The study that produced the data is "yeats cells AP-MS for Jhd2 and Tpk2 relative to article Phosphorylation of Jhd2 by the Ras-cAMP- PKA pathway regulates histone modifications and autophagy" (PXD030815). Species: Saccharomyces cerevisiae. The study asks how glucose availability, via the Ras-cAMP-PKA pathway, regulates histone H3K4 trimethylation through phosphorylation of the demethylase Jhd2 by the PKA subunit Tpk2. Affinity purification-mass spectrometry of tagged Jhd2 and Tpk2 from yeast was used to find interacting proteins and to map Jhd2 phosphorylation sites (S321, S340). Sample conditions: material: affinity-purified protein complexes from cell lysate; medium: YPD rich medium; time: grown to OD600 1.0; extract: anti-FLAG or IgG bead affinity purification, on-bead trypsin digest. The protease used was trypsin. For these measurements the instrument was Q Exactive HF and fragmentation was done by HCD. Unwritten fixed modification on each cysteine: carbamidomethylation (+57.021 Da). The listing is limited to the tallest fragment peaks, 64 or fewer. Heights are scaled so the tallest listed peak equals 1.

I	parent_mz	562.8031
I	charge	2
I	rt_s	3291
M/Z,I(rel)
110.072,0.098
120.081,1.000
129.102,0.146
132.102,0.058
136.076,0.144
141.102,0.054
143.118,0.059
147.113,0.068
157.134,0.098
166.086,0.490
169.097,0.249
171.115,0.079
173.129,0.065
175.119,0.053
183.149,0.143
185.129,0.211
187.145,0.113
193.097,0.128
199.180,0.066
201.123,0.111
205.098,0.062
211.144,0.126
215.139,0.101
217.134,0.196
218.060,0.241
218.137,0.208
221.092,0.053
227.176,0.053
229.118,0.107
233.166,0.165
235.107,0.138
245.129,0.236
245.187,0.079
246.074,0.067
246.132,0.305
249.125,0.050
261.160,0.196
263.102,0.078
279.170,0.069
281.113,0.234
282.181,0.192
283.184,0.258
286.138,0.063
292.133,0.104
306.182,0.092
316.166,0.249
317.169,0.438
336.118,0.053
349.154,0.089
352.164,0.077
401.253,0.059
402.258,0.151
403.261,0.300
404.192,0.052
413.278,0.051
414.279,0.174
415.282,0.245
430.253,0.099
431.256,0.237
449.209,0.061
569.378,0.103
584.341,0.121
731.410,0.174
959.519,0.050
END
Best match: KLGGEVFIDF
Confidence in the match: more likely than not
Assigned peaks:
y1 166.086
y2 281.113
b6 584.341
b7 731.410
b9 959.519
y2-H2O 263.102
b3-NH3 282.181
internal GEV 286.138
imm F 120.081